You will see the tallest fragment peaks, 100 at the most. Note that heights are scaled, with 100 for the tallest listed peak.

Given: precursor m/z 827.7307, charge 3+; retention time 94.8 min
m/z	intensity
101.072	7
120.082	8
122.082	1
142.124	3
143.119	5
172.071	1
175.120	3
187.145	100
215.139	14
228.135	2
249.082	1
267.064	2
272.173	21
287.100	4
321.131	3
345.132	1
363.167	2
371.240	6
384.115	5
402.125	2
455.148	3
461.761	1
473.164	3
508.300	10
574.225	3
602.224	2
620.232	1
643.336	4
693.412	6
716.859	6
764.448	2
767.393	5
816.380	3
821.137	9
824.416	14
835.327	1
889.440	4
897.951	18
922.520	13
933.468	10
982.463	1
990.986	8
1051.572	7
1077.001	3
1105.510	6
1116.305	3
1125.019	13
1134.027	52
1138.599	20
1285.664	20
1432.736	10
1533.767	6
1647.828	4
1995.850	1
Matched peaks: 175.12 y1, 272.17 y2, 371.24 y3, 508.30 y4, 693.41 y6, 764.45 y7, 922.52 y9, 461.76 y9++, 1051.57 y10, 1138.60 y11, 1285.66 y12, 643.34 y12++, 1432.74 y13, 716.86 y13++, 1533.77 y14, 767.39 y14++, 1647.83 y15, 824.42 y15++, 897.95 y16++, 933.47 y17++, 990.99 y18++, 1077.00 y20++, 1134.03 y22++, 215.14 b2, 1105.51 b22++, 889.44 y16-NH3++, 982.46 y18-NH3++, 1125.02 y22-H2O++, 187.15 a2, 172.07 GGG internal, 228.14 IGG internal, 287.10 GGGD internal, 363.17 FNT internal, 120.08 F immonium
Match: TIGGGDDAFNTFFSETGAGKHVPR
Estimated confidence: very high
Other candidates: none close
Monoisotopic mass: 2480.1721 Da
Neutral mass: 2480.170 Da
Residues whose order the peaks leave open: T1-I2, G5-D6, T16-G17, G19-K20

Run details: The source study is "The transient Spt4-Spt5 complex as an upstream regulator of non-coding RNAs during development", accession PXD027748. The sample under study is from Paramecium tetraurelia. Anti-FLAG M2 agarose immunoprecipitation from whole-cell lysates, glycine or 3xFLAG peptide elution; TCEP reduction, MMTS blocking, trypsin digestion; nanoACQUITY RP-18 nano-LC, 160 min ACN gradient, Q Exactive data-dependent MS/MS. Conditions of this sample: material: whole-cell extract; time: beginning of sexual cycle (meiosis); medium: WGP medium, then starved; extract: anti-FLAG immunoprecipitate. The digesting enzyme was trypsin. Spectra from Q Exactive.